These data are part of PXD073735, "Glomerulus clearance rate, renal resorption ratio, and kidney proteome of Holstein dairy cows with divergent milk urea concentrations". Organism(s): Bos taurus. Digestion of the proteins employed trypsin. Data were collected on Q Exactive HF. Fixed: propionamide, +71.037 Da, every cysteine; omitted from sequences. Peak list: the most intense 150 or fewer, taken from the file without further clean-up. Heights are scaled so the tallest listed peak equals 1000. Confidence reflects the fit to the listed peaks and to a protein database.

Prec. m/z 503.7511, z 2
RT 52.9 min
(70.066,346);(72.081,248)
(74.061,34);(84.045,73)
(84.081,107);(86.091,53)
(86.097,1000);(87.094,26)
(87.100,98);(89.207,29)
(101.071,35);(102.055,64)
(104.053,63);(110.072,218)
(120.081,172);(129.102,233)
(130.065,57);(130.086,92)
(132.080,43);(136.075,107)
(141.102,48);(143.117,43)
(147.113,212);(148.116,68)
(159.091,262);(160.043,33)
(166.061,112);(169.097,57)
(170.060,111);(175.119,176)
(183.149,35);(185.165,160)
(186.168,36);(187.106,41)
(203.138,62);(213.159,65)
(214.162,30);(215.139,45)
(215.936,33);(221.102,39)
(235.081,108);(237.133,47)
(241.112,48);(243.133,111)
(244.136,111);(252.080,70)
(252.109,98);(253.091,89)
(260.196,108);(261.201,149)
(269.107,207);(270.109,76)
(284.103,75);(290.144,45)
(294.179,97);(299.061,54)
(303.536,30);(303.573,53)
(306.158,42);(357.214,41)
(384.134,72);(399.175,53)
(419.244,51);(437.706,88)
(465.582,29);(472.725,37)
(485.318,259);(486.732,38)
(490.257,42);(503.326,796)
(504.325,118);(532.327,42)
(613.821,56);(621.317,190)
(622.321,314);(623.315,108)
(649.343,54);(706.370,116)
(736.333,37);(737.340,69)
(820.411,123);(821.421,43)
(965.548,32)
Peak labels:
immonium L/I: 86.10
immonium L/I isotope: 87.10
immonium M: 104.05
immonium W: 159.09
y1: 175.12
b2-NH3: 284.10
y2: 306.16
y3: 419.24
y4: 532.33
y5: 706.37
y6: 820.41
y6 isotope: 821.42
Proposed sequence: WNCILMR (99%)
Modified residues: only the fixed ones
Elemental formula: C44H71N13O10S2
Calculated monoisotopic mass: 1005.4888 Da
Precursor error: -1.2 ppm
Intensity explained: 23%
Bond coverage: 6 of 6
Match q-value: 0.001
Source protein: Sulfatase N-terminal domain-containing protein (LOC516494, A0ABI0NMJ8)
Protein's organism: Bos taurus
Precursor neutral mass: 1005.488 Da